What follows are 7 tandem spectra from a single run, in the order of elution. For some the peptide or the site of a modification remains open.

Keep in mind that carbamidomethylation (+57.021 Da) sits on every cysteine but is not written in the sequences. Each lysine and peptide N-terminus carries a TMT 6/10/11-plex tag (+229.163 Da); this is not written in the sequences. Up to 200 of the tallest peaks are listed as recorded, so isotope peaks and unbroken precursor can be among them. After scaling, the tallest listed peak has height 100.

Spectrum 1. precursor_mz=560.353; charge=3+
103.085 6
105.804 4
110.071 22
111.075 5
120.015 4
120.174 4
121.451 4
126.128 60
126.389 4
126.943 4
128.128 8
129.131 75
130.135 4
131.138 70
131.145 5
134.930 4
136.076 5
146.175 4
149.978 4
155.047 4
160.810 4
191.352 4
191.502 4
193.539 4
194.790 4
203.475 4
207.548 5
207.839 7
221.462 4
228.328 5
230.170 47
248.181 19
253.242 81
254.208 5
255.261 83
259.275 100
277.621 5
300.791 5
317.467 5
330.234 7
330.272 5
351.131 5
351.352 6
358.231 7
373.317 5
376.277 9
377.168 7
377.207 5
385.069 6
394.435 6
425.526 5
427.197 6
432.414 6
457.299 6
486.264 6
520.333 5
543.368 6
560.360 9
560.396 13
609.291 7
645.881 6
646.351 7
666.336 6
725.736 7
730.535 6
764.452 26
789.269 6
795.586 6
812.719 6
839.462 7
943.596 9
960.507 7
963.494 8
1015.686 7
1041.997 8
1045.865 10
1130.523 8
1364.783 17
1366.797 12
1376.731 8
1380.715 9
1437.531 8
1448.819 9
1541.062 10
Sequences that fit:
#1 QVTKPFGSK: weak, 60%
#2 something else: weak, 40%
What each peak is: {"126.128": "tag reporter", "128.128": "tag reporter", "129.131": "tag reporter", "130.135": "tag reporter", "131.138": "tag reporter", "131.145": "tag reporter", "230.170": "cleaved tag", "330.234": "a1", "358.231": "b1", "376.277": "y1", "457.299": "b2", "520.333": "y3", "560.360": "p^3", "764.452": "y5"}

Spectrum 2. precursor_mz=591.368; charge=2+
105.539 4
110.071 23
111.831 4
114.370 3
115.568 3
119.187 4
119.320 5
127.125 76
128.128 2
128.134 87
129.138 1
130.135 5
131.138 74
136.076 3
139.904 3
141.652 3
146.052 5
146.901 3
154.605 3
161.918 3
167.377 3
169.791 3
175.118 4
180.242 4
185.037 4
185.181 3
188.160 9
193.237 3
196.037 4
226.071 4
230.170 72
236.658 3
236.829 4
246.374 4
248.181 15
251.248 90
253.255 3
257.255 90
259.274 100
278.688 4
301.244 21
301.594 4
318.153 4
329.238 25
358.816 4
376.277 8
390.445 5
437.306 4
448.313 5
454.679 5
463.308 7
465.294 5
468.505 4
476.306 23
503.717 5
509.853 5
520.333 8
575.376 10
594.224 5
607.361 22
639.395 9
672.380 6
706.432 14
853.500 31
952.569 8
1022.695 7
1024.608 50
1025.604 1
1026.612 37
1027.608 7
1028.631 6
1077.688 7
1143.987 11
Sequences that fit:
#1 VFVSGSK: strong, 90%
Modifications: only the fixed ones
Elemental formula: C49[13C]8H94N10[15N]2O14
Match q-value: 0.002
Residues the ladder does not order: none
What each peak is: {"127.125": "tag reporter", "128.128": "tag reporter", "128.134": "tag reporter", "129.138": "tag reporter", "130.135": "tag reporter", "131.138": "tag reporter", "230.170": "cleaved tag", "301.244": "a1", "329.238": "b1", "376.277": "y1", "448.313": "a2", "463.308": "y2", "476.306": "b2", "520.333": "y3", "575.376": "b3", "607.361": "y4", "706.432": "y5", "853.500": "y6"}

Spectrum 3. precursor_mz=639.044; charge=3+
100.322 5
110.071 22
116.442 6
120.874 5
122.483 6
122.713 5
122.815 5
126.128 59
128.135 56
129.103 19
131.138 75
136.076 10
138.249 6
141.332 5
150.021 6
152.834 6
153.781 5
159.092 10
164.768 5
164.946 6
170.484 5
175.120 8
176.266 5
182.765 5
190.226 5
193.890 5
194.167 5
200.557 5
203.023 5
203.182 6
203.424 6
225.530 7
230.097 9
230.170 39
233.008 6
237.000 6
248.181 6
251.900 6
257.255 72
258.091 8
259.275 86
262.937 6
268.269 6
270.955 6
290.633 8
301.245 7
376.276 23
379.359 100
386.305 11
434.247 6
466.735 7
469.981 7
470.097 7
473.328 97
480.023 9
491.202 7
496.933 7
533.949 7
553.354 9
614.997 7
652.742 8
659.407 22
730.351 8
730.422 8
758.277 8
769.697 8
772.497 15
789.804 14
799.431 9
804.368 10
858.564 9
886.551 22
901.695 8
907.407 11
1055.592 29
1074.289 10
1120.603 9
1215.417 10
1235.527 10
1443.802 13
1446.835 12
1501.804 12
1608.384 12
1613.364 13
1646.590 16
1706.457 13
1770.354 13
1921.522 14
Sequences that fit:
#1 KQGNPCIWPK: strong, 90%
Modifications: only the fixed ones
Elemental formula: C79[13C]12H146N19[15N]3O20S
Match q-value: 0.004
Residues the ladder does not order: K1-N4, P5-I7
What each peak is: {"126.128": "tag reporter", "128.135": "tag reporter", "131.138": "tag reporter", "159.092": "imm W", "230.170": "cleaved tag", "376.276": "y1", "473.328": "y2", "659.407": "y3", "886.551": "b4"}

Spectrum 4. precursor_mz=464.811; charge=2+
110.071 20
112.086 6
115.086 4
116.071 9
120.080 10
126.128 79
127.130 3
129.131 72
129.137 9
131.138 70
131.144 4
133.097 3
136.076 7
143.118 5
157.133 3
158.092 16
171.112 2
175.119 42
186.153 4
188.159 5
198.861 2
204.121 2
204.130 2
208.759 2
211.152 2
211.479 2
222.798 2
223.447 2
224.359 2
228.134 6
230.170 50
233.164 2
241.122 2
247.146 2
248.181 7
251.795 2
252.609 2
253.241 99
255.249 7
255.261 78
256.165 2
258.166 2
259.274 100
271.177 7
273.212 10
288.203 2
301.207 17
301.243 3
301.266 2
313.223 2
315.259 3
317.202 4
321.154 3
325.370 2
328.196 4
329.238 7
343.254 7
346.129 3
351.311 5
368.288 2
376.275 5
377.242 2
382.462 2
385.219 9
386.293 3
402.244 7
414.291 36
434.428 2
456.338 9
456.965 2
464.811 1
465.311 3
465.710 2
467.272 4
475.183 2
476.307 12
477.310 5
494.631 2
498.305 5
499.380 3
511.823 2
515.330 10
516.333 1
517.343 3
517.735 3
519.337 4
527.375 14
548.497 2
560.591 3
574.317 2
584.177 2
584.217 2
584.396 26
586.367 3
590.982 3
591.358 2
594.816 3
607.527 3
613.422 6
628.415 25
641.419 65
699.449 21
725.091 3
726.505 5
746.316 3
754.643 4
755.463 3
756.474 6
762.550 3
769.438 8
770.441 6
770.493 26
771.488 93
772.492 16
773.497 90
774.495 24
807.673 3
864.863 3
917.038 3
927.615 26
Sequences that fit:
#1 ALLGGLR: moderate, 75%
#2 something else: very weak, 25%
What each peak is: {"112.086": "imm R-NH3", "126.128": "tag reporter", "127.130": "tag reporter", "129.131": "tag reporter", "129.137": "tag reporter", "131.138": "tag reporter", "131.144": "tag reporter", "158.092": "y1-NH3", "175.119": "y1", "228.134": "internal-LGG", "230.170": "cleaved tag", "258.166": "y5^2", "271.177": "y2-NH3", "273.212": "a1", "288.203": "y2", "301.207": "b1", "328.196": "y3-NH3", "385.219": "y4-NH3", "386.293": "a2", "402.244": "y4", "414.291": "b2", "464.811": "p^2", "498.305": "y5-NH3", "499.380": "a3", "515.330": "y5", "516.333": "y5 isotope", "527.375": "b3", "584.396": "b4", "613.422": "a5", "628.415": "y6", "641.419": "b5"}

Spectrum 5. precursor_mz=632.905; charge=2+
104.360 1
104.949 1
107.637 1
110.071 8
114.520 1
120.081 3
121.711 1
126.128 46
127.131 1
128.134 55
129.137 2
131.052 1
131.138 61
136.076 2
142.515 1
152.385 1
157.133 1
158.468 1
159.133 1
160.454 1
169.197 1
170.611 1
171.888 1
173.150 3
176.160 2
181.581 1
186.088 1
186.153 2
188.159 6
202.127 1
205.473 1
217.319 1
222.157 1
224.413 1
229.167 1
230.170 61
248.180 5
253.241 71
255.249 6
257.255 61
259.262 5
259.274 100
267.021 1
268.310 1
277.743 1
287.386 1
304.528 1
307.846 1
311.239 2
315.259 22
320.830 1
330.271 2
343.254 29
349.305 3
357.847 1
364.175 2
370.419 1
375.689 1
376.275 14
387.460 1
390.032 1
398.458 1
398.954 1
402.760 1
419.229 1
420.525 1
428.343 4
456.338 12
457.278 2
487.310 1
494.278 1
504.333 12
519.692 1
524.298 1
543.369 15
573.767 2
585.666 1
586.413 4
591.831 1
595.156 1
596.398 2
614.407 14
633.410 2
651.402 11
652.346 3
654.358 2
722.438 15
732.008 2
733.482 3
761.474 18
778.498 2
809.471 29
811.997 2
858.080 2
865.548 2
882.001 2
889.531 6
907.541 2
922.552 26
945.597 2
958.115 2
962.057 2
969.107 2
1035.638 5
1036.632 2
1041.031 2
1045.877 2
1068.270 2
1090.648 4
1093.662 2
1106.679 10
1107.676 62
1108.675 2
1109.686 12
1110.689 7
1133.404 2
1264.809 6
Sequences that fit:
#1 LISAFQK: strong, 90%
Modifications: only the fixed ones
Elemental formula: C54[13C]8H103N11[15N]2O14
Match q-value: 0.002
Residues the ladder does not order: none
What each peak is: {"120.081": "imm F", "126.128": "tag reporter", "127.131": "tag reporter", "128.134": "tag reporter", "129.137": "tag reporter", "131.138": "tag reporter", "230.170": "cleaved tag", "315.259": "a1", "343.254": "b1", "376.275": "y1", "419.229": "internal-ISAF", "428.343": "a2", "456.338": "b2", "487.310": "y2-NH3", "504.333": "y2", "543.369": "b3", "586.413": "a4", "596.398": "b4-H2O", "614.407": "b4", "651.402": "y3", "722.438": "y4", "733.482": "a5", "761.474": "b5", "809.471": "y5", "889.531": "b6", "922.552": "y6", "1264.809": "p"}

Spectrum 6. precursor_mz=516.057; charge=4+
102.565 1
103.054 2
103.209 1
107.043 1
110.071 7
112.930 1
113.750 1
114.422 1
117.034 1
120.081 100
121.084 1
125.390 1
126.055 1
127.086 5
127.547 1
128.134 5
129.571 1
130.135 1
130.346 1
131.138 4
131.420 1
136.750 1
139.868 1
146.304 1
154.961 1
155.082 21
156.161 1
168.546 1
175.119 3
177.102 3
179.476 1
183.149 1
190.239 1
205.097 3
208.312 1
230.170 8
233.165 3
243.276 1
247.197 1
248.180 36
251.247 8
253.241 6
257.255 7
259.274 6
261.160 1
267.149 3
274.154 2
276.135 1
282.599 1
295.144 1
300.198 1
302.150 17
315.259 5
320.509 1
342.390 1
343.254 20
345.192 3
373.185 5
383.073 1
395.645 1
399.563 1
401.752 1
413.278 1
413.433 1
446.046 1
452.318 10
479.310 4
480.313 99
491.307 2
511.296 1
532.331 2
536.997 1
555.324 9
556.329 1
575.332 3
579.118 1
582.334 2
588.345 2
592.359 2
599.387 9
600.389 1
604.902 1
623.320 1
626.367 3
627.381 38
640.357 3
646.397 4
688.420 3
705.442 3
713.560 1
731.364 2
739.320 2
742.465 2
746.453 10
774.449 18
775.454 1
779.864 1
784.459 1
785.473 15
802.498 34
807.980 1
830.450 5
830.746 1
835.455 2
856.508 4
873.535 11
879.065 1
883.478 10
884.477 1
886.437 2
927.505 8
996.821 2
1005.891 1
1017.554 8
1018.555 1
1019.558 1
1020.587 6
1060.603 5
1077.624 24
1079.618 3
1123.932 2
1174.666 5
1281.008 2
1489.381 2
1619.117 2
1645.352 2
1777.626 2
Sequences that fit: none found

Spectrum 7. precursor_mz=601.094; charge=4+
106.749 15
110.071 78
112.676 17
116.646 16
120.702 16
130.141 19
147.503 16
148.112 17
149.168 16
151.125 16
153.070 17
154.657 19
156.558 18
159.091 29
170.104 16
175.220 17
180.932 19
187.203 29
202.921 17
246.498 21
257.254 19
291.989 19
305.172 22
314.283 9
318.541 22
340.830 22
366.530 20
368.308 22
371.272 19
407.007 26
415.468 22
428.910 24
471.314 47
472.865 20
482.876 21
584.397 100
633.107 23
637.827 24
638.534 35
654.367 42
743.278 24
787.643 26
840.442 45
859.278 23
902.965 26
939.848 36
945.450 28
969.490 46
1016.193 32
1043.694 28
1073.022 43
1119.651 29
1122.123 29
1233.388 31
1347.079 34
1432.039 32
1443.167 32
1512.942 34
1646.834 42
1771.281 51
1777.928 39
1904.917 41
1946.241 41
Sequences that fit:
#1 QLIHAIESVVIEWTHQIR: moderate, 80%
#2 something else: very weak, 20%
What each peak is: {"110.071": "imm H", "130.141": "tag reporter", "159.091": "imm W", "471.314": "b2", "584.397": "b3", "654.367": "y5", "840.442": "y6", "969.490": "y7"}

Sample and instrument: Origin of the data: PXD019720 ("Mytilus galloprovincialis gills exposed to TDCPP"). This one is from Mytilus galloprovincialis. The sample: run type: fraction series; material: gills; mixed conditions: control, solvent control (acetone) and TDCPP 10 µg/L at 7 and 28 days; extract: high pH reversed-phase peptide fraction; fraction: fraction 8. Proteins were subjected to digestion with trypsin. Mass spectrometer: LTQ Orbitrap Elite.